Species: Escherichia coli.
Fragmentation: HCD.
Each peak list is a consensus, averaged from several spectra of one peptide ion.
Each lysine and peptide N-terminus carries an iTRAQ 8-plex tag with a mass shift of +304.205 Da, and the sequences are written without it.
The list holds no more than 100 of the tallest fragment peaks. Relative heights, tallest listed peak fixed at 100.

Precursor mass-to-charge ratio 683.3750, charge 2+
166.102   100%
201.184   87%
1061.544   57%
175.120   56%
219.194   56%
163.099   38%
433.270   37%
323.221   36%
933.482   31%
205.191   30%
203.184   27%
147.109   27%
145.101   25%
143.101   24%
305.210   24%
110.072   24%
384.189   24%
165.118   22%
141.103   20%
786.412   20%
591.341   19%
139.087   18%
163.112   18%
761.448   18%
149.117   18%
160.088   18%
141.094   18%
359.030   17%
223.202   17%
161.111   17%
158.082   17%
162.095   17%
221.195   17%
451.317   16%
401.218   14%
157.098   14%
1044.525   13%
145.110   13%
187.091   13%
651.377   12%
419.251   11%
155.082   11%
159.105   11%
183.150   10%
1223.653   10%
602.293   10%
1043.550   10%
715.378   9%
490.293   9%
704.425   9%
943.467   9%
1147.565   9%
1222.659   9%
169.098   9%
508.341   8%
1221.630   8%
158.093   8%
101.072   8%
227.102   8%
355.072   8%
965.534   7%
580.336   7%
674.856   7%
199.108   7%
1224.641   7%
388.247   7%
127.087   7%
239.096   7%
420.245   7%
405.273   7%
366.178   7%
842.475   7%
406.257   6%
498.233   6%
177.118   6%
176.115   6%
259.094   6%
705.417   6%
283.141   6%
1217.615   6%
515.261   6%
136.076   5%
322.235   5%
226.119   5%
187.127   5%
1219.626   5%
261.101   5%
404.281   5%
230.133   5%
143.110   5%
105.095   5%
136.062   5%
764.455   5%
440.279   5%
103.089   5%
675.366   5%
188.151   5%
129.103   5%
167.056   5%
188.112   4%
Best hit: QFALSNPER (prob. 99%)
Formula: C53[13C]7H96N17[15N]O18; Matched intensity: 20%; Protein match: N-acetylmuramoyl-L-alanine amidase AmiC (amiC, P63883); Order not fixed by the main ion series: P7-E8
Assigned peaks: 101.072 is immonium Q; 158.093 is y1-NH3; 175.120 is y1; 305.210 is intact tag; 384.189 is y3-NH3; 401.218 is y3; 405.273 is a1; 433.270 is b1; 498.233 is y4-NH3; 515.261 is y4; 580.336 is b2; 602.293 is y5; 651.377 is b3; 674.856 is precursor-NH3^2; 675.366 is precursor-NH3^2 iso1; 715.378 is y6; 764.455 is b4; 786.412 is y7; 933.482 is y8; 965.534 is b6